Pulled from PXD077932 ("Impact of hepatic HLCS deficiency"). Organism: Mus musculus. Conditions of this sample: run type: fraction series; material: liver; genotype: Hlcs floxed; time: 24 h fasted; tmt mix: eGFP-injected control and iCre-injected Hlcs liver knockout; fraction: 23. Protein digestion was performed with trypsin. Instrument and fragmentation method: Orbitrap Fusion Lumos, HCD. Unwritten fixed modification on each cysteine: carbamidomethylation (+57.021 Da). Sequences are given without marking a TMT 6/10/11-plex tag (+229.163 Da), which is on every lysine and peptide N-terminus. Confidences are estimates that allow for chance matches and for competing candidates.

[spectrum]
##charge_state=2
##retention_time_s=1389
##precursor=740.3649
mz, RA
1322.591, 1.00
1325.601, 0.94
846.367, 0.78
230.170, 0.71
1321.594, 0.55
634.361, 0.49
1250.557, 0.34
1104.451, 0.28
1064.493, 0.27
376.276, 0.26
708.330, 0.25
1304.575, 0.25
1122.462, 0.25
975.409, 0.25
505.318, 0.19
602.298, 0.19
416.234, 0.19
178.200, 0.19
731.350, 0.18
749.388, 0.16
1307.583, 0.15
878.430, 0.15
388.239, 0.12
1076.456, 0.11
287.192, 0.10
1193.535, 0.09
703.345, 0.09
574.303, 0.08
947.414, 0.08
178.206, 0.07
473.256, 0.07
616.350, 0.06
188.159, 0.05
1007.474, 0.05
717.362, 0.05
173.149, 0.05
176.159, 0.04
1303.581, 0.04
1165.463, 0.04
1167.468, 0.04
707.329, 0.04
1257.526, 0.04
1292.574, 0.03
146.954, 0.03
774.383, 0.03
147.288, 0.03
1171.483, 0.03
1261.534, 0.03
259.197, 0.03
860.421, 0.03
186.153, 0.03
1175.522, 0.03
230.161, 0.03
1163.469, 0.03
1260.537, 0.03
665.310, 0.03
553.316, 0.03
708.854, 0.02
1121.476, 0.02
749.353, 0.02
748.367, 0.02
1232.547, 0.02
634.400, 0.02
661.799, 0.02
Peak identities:
- 846.37: b6
- 230.17: intact tag
- 634.36: y3
- 1104.45: b8
- 1064.49: y7
- 376.28: y1
- 975.41: b7
- 505.32: y2
- 602.30: b4
- 416.23: b2
- 749.39: y4
- 878.43: y5
- 388.24: a2
- 1076.46: a8
- 287.19: b1
- 1193.54: y8
- 574.30: a4
- 947.41: a7
- 473.26: b3
- 616.35: y3-H2O
- 1007.47: y6
- 259.20: a1
- 860.42: y5-H2O
- 1175.52: y8-H2O
Shortlist:
1. GEGEEDEEK (0.99)
Theoretical neutral mass: 1478.7142 Da
Error: +0.7 ppm
Backbone bonds with an ion: 8 of 8
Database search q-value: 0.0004
Protein match: Ras and Rab interactor 3 (Rin3, P59729)
Location: 22-30
Taxon: Mus musculus
Observed mass: 1478.715 Da